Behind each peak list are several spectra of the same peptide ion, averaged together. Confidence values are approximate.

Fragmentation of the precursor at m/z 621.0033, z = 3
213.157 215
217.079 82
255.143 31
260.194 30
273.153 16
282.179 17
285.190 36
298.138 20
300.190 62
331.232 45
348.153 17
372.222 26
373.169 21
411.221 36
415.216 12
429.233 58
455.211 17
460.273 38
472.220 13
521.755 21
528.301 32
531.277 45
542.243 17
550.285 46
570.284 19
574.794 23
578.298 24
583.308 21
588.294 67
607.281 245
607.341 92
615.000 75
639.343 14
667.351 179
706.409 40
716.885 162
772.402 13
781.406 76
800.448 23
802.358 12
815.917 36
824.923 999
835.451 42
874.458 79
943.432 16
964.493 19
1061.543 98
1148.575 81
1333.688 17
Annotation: 260.19 is y2, 331.23 is y3, 460.27 is y4, 607.34 is y5, 706.41 is y6, 835.45 is y7, 964.49 is y8, 1061.54 is y9, 531.28 is y9^2, 1148.58 is y10, 574.79 is y10^2, 1333.69 is y12, 667.35 is y12^2, 716.89 is y13^2, 781.41 is y14^2, 824.92 is y15^2, 550.29 is y15^3, 874.46 is y16^2, 583.31 is y16^3, 213.16 is b2, 300.19 is b3, 429.23 is b4, 528.30 is b5, 800.45 is b8, 578.30 is b11^2, 772.40 is y14-H2O^2, 815.92 is y15-H2O^2, 282.18 is b3-H2O, 411.22 is b4-H2O, 615.00 is p-H2O^3, 217.08 is internal SE, 255.14 is internal GKS-H2O, 273.15 is internal GKS, 285.19 is internal VGK, 348.15 is internal FEA, 372.22 is internal VGKS, 373.17 is internal SEVG, 415.22 is internal VSEV, 455.21 is internal PEEV
Candidates:
1) LVSEVGKSPEEVFEALK	very strong
Mods: none | Formula: C84H137N19O28 | Calculated mass: 1859.9880 Da | Intensity explained: 87% | Order not fixed by the main ion series: G6-K7, L16-K17

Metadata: Sample: Zea mays. Fragmentation technique: CID.